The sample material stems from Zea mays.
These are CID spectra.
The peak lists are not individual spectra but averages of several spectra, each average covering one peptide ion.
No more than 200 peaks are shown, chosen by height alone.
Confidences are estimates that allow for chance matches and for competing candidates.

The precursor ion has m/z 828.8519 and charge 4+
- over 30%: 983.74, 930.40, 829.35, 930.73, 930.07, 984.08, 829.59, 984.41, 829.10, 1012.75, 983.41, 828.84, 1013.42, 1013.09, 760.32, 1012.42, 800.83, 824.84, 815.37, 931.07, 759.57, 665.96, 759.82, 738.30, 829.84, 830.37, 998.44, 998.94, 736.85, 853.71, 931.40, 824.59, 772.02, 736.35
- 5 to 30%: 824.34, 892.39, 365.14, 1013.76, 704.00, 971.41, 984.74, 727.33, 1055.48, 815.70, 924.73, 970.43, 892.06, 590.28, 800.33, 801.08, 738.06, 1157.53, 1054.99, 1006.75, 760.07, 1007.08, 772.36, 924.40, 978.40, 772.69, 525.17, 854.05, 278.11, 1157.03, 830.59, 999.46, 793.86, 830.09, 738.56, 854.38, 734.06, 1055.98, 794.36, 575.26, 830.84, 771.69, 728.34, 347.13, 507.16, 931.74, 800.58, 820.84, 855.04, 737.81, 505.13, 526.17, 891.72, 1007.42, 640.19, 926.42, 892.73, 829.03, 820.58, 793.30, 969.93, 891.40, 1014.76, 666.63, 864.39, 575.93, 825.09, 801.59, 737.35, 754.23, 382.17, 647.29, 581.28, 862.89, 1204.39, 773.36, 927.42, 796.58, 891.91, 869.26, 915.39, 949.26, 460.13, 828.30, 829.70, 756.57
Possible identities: {"GGYSC[Carbamidomethyl]N[Deamidated]NDMGFLGSAGHDPLFYSHHSNVDR": "weak, 55%", "GGYSC[Carbamidomethyl]NN[Deamidated]DMGFLGSAGHDPLFYSHHSNVDR": "weak, 45%"}
Localization is not certain.
Marked peaks, assuming the first:
mz,ion
983.74,y(26) 3+ iso1
930.40,y(25) 3+ iso1
829.35,precursor 4+ iso2
930.73,y(25) 3+ iso2
930.07,y(25) 3+
984.08,y(26) 3+ iso2
829.59,precursor 4+ iso3
984.41,y(26) 3+ iso3
829.10,precursor 4+ iso1
1012.75,y(27) 3+ iso1
983.41,y(26) 3+
828.84,precursor 4+
1013.42,y(27) 3+ iso3
1013.09,y(27) 3+ iso2
760.32,y(27) 4+ iso3
1012.42,y(27) 3+
800.83,y(28) 4+ iso2
824.84,precursor-NH3 4+ iso1
815.37,y(22) 3+
931.07,y(25) 3+ iso3
759.57,y(27) 4+
665.96,y(18) 3+
759.82,y(27) 4+ iso1
998.44,y(18) 2+
998.94,y(18) 2+ iso1
736.85,y(12) 2+ iso1
853.71,y(23) 3+
824.59,precursor-NH3 4+
772.02,y(21) 3+ iso1
736.35,y(12) 2+
824.34,precursor-H2O 4+
365.14,b(4)
727.33,y(6)
1055.48,y(19) 2+ iso1
815.70,y(22) 3+ iso1
970.43,y(17) 2+ iso1
590.28,y(5)
800.33,y(28) 4+
801.08,y(28) 4+ iso3
1157.53,y(21) 2+ iso1
1054.99,y(19) 2+
760.07,y(27) 4+ iso2
772.36,y(21) 3+ iso2
772.69,y(21) 3+ iso3
525.17,b(5)
854.05,y(23) 3+ iso1
278.11,b(3)
1157.03,y(21) 2+
999.46,y(18) 2+ iso2
793.86,y(13) 2+
854.38,y(23) 3+ iso2
1055.98,y(19) 2+ iso2
794.36,y(13) 2+ iso1
575.26,y(14) 3+
771.69,y(21) 3+
728.34,y(6) iso1
347.13,b(4)-H2O
507.16,b(5)-H2O
800.58,y(28) 4+ iso1
505.13,int. C[Carbamidomethyl]N[Deamidated]ND
526.17,b(5) iso1
640.19,b(6)
926.42,y(16) 2+
969.93,y(17) 2+
864.39,y(7)
825.09,precursor-NH3 4+ iso2
737.35,y(12) 2+ iso2
754.23,b(7)
1204.39,b(11)
869.26,b(8)